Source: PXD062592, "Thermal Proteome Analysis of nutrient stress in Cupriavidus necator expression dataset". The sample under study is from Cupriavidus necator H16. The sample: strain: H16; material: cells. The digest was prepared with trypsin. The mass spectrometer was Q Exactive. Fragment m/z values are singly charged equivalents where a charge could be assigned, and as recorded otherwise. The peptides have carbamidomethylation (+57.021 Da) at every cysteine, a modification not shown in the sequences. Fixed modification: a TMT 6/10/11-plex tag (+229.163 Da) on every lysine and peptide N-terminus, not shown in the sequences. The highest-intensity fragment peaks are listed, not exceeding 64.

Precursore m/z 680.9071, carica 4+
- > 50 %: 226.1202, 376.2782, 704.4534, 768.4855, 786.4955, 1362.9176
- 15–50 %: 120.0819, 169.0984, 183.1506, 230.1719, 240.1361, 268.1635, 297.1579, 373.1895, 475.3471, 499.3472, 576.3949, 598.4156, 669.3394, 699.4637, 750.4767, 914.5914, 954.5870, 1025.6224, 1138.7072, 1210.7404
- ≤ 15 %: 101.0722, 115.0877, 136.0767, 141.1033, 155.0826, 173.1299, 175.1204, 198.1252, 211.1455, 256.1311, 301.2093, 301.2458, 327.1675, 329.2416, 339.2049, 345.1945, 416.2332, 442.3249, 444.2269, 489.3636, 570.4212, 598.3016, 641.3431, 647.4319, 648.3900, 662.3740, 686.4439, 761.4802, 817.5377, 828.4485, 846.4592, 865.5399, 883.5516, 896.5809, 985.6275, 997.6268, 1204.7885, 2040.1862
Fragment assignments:
y1 +K: 376.2782
y2 +V: 475.3471
y3 +T: 576.3949
y4 +A: 647.4319
y5 +G: 704.4534
y6 +I: 817.5377
y7 +P: 914.5914
y8 +A: 985.6275
y11 +PGA: 1210.7404
b1 +V: 329.2416
b2 +L: 442.3249
b3 +G: 499.3472
b4 +V: 598.4156
b5 +T: 699.4637
b6 +S: 786.4955
b7 +P: 883.5516
b8 +A: 954.5870
b9 +A: 1025.6224
b10 +L: 1138.7072
y5-H2O: 686.4439
y7-H2O: 896.5809
b6-H2O: 768.4855
b7-H2O: 865.5399
a1: 301.2458
a4: 570.4212
a9: 997.6268
int. PA-CO: 141.1033
int. PG: 155.0826
int. PA: 169.0984
int. LP-CO: 183.1506
int. PQ-CO: 198.1252
int. LP: 211.1455
int. PQ: 226.1202
int. PAA: 240.1361
int. SPA: 256.1311
int. PGAA: 297.1579
int. SPAA: 327.1675
int. LPQ: 339.2049
int. PQF: 373.1895
int. PQFPGA: 598.3016
Imm-Q: 101.0722
Imm-F: 120.0819
tag ion: 230.1719
Sequences that fit:
1. VLGVTSPAALPQFPGAAPIGATVK (secure, 99%)
Modifications: only the fixed ones
Formula: C121[13C]8H212N28[15N]2O33
Calculated monoisotopic mass: 2719.6042 Da
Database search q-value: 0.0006
From protein: Probable extra-cytoplasmic solute receptor (H16_B0053, Q0K565)
Residues: 244-267
Precursor neutral mass: 2719.599 Da